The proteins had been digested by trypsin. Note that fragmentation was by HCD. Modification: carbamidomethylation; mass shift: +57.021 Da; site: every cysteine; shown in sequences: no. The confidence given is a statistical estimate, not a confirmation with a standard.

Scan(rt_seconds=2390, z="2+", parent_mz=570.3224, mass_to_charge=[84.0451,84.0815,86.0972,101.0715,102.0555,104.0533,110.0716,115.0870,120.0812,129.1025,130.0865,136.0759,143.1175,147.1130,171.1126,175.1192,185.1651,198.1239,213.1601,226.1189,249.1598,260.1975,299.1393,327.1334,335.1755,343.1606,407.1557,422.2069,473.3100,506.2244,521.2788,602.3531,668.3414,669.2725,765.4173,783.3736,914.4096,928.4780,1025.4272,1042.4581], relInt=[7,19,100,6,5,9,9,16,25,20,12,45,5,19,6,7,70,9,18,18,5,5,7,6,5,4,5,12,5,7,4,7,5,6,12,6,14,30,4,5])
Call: not identified